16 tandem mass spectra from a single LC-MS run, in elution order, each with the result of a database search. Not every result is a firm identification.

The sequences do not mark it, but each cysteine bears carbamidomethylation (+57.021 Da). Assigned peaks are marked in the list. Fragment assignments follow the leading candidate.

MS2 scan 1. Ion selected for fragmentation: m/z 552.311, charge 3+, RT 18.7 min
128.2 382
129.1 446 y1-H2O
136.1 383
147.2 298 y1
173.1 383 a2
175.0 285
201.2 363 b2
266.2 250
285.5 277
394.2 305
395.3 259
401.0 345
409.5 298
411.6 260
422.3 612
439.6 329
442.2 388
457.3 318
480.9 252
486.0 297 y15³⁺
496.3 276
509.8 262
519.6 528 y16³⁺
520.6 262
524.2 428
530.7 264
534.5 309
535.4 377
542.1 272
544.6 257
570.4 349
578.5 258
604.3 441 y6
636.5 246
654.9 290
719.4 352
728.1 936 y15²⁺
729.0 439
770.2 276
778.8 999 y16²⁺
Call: VTAINK(me)AGPGKPSDASK
Assignment confidence: very low, 25%
Other candidates: VTAINKAGPGK(me)PSDASK [very low, 10%]
The peaks do not settle the modification site.
Observed mass: 1653.911 Da

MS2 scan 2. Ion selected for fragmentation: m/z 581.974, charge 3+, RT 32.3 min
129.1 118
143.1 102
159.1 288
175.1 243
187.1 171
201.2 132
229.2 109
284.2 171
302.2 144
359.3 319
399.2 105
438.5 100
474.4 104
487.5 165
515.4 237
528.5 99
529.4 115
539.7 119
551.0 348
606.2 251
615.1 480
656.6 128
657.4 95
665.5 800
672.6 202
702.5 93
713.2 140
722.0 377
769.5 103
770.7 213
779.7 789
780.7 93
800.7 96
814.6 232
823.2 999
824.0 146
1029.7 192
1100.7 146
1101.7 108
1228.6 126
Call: not identified
Observed mass: 1742.900 Da

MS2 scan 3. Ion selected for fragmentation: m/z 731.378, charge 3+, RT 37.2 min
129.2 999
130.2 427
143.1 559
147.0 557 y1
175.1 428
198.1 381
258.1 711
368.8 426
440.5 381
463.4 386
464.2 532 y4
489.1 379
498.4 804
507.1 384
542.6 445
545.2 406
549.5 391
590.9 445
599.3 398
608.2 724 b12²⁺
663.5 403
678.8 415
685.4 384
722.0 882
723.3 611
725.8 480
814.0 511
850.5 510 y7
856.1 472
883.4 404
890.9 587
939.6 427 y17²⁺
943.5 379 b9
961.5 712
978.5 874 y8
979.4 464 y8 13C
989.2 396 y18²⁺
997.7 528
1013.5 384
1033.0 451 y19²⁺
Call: QSVVSK(me)QATSALQQEETSEK
Assignment confidence: very low, 35%
Observed mass: 2191.112 Da

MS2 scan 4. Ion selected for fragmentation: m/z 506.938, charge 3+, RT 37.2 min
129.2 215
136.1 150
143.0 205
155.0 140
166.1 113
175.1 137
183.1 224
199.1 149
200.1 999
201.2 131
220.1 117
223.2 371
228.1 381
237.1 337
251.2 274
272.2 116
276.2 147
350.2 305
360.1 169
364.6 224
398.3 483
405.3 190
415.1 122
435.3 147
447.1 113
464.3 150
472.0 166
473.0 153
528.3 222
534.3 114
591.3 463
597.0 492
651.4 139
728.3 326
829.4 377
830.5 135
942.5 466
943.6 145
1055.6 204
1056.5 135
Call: unknown
Observed mass: 1517.792 Da

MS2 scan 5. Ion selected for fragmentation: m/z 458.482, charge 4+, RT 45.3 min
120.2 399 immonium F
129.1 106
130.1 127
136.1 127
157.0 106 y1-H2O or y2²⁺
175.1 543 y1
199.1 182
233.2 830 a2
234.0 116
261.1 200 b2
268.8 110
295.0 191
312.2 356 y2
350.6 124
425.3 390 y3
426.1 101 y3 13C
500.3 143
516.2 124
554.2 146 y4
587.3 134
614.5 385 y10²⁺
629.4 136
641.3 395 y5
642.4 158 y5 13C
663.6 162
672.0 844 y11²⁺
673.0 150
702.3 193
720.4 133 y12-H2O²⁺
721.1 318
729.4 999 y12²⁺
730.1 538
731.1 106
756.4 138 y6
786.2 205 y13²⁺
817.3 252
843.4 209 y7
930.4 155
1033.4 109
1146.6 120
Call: FIIN(deam)DREVSDSEIHR
Assignment confidence: fairly high, 90%
PTMs: deamidation on N4
Calculated mass: 1829.8908 Da
Protein: Myomesin-2 (MYOM2, P54296)
Observed mass: 1829.899 Da

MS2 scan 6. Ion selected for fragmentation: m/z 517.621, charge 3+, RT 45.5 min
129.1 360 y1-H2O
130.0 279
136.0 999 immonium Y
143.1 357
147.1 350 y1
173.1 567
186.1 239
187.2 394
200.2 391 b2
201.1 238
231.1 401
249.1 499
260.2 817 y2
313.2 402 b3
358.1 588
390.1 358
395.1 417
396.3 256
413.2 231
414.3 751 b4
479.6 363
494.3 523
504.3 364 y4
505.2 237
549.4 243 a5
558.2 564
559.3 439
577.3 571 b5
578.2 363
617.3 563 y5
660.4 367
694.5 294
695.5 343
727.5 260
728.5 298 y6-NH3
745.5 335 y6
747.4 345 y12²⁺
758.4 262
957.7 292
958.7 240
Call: GK(me)LTYTQQLEDLK
Assignment confidence: fairly high, 85%
PTMs: methylation on K2
Calculated mass: 1549.8352 Da
Protein: Myosin-7 (MYH7, P12883)
Observed mass: 1549.841 Da

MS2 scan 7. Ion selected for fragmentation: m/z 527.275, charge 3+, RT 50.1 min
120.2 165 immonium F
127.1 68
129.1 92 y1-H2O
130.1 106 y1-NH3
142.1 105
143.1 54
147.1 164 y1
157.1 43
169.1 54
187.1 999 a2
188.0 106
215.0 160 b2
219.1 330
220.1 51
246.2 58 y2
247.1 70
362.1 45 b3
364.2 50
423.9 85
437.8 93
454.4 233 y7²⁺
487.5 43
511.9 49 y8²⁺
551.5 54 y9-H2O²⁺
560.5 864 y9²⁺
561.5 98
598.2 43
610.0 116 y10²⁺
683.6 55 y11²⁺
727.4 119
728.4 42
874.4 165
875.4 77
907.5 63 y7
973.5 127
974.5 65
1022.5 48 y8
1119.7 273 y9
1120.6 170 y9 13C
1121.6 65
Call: DVFVPDDK(me)QEFVK
Assignment confidence: low, 60%
Other candidates: DVFVPDD(me)KQEFVK [very low, 15%]; DVFVPDDKQE(me)FVK [very low, 10%]
The peaks do not settle the modification site.
Protein: Myosin-7 (MYH7, P12883)
Observed mass: 1578.803 Da

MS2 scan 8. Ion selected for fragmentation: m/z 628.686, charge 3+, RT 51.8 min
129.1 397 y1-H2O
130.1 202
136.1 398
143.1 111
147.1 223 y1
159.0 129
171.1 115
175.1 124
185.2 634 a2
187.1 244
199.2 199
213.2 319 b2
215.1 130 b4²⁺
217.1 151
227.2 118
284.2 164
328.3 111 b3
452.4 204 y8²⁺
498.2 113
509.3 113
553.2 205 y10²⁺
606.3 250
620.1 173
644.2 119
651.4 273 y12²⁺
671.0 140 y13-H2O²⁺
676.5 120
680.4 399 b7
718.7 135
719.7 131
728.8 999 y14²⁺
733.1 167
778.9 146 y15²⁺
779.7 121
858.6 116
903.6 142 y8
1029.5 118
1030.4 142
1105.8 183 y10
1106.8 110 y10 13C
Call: VLDTPGPVSDLK(me)VSDVTK
Assignment confidence: low, 55%
Other candidates: VLDTPGPVSDLKVSD(me)VTK [very low, 20%]
The peaks do not settle the modification site.
Observed mass: 1883.036 Da

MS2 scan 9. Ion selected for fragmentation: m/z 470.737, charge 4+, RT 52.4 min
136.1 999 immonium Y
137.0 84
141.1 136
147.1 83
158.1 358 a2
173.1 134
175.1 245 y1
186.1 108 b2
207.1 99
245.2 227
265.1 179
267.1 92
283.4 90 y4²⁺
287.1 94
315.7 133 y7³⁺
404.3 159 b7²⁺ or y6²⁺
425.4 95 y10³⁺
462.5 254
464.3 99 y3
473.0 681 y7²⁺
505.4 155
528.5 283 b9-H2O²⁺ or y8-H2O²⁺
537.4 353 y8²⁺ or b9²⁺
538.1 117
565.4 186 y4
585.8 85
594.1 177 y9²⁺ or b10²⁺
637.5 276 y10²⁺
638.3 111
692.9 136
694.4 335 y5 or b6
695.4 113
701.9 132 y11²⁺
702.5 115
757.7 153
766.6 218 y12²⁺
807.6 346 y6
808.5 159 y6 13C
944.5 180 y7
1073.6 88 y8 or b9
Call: NAYEESLEHLETFK(me)R
Assignment confidence: fairly high, 85%
PTMs: methylation on K14
Calculated mass: 1878.9112 Da
Observed mass: 1878.919 Da

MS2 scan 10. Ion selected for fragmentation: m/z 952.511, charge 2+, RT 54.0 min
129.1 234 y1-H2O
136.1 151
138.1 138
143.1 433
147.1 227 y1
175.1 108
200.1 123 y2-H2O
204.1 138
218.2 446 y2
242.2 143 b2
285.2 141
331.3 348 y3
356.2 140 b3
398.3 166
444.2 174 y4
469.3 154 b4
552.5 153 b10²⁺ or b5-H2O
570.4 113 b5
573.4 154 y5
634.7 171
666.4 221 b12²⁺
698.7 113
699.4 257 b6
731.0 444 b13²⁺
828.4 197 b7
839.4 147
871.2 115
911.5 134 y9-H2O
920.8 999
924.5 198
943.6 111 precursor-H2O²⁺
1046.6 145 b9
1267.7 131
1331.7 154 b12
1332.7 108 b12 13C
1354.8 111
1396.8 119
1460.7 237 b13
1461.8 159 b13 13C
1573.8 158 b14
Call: VK(me)NLTEEM(ox)AGLDEIIAK
Assignment confidence: fairly high, 85%
PTMs: methylation on K2 and oxidation on M8
Calculated mass: 1902.9972 Da
Observed mass: 1903.007 Da

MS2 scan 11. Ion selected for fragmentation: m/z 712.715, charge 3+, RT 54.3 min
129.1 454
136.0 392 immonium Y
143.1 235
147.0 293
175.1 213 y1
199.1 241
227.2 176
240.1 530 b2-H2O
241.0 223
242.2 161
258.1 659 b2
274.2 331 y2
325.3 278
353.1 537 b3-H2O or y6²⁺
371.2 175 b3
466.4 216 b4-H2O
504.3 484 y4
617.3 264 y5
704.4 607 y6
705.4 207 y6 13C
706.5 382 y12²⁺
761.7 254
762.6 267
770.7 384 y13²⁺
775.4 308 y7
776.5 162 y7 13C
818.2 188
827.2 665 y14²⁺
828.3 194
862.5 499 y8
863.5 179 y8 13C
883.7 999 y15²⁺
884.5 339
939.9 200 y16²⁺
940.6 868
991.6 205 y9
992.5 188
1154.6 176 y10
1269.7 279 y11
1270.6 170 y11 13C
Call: EQILLQK(me)DYESASLTEVR
Assignment confidence: medium, 80%
Other candidates: EQILLQKD(me)YESASLTEVR [very low, 5%]
The peaks do not settle the modification site.
Protein: Alpha-actinin-2 (ACTN2, P35609)
Observed mass: 2135.123 Da

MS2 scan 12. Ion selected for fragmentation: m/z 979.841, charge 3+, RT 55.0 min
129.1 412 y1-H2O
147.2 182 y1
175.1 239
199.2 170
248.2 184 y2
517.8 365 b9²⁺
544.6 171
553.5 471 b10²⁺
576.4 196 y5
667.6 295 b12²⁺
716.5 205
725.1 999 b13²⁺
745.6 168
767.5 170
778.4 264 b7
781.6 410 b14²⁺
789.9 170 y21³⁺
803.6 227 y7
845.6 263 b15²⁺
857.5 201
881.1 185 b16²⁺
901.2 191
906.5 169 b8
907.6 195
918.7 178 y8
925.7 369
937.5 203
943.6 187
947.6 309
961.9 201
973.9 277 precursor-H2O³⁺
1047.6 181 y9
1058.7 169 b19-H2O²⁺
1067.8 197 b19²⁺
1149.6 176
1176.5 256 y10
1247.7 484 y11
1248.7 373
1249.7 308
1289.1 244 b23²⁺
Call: KALQEAHQQALDDLQAEEDKVNTLTK at M+1
Assignment confidence: fairly high, 90%
PTMs: none
Calculated mass: 2935.4887 Da
Protein: Myosin-7 (MYH7, P12883)
Observed mass: 2936.501 Da (M+1 peak)

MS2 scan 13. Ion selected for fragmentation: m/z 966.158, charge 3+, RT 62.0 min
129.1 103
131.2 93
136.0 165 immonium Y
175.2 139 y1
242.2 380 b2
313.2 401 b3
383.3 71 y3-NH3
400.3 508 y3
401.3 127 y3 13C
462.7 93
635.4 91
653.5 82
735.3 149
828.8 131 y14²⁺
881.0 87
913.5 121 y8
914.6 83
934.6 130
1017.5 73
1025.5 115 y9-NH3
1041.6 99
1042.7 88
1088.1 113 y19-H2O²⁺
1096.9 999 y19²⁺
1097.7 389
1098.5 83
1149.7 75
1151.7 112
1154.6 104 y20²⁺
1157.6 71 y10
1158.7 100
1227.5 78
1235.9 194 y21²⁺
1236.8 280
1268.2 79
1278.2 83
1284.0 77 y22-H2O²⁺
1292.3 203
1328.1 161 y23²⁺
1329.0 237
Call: LQALYDPINPDRETLDQ(deam)PSLTDPQR
Assignment confidence: low, 45%
Other candidates: LQALYDPIN(deam)PDRETLDQPSLTDPQR [very low, 30%]; LQALYDPINPDRETLDQPSLTDPQR at M+1 [very low, 20%]
Protein: Transmembrane protein 143 (TMEM143, Q96AN5)
Observed mass: 2895.452 Da

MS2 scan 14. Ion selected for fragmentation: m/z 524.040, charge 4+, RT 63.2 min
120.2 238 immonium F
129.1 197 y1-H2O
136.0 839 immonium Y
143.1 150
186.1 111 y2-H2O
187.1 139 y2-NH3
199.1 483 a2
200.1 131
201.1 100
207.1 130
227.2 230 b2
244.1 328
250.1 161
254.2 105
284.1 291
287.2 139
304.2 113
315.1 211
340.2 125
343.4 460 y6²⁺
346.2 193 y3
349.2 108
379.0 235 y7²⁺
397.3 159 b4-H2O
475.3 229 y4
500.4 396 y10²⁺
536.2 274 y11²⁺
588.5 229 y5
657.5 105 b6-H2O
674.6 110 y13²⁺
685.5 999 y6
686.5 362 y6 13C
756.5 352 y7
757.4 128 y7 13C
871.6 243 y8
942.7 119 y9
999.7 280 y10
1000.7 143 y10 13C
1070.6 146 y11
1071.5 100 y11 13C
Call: LLSTLFANYAGADAPIEK(me)GK
Assignment confidence: medium, 75%
Other candidates: LLSTLFANYAGADAPIEKGK(me) [very low, 10%]
The peaks do not settle the modification site.
Protein: Myosin-7 (MYH7, P12883)
Observed mass: 2092.131 Da

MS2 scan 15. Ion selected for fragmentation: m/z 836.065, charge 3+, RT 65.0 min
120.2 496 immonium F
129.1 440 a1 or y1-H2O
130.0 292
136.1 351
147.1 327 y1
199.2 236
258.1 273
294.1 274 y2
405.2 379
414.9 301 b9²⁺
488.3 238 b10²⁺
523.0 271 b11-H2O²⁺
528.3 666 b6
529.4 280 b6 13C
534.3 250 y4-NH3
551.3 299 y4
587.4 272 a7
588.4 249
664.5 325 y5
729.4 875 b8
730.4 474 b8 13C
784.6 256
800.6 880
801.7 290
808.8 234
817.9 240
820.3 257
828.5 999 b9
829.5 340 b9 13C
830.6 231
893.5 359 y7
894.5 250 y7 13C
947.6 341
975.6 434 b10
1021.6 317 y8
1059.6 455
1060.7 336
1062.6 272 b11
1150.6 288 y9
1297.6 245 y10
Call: RAGGAN(deam)SNVFSM(ox)FEQTQIQEFK
Assignment confidence: medium, 80%
Other candidates: RAGGANSN(deam)VFSM(ox)FEQTQIQEFK [very low, 10%]
The peaks do not settle the modification site.
Protein: Myosin regulatory light chain 2, ventricular/cardiac muscle isoform (MYL2, P10916)
Observed mass: 2505.173 Da

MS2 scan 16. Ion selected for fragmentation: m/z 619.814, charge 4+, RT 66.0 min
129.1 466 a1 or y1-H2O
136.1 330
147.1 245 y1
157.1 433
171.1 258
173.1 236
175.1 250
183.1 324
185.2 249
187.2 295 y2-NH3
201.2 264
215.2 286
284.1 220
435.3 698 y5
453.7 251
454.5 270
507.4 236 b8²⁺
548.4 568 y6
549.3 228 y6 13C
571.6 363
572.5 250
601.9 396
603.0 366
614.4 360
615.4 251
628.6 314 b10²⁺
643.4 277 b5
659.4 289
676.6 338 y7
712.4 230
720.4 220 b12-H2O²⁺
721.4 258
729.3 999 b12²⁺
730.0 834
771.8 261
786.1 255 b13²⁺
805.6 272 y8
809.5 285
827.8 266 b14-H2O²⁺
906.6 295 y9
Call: RENKN(deam)LQEEISDLTEQLGSSGK
Assignment confidence: low, 50%
Other candidates: REN(deam)KNLQEEISDLTEQLGSSGK [low, 40%]
The peaks do not settle the modification site.
Protein: Myosin-7 (MYH7, P12883)
Observed mass: 2475.227 Da

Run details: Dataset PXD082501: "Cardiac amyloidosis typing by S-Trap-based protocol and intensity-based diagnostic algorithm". Sample origin: Homo sapiens. Experimental condition: material: endomyocardial biopsy, amyloid-rich microdissected area; clinical group: cardiac amyloidosis; extract: S-Trap tryptic digest. Protease used: trypsin. The spectra come from Orbitrap Fusion, and fragmentation was by HCD. Fragment masses are of low resolution, good to about 0.5 m/z.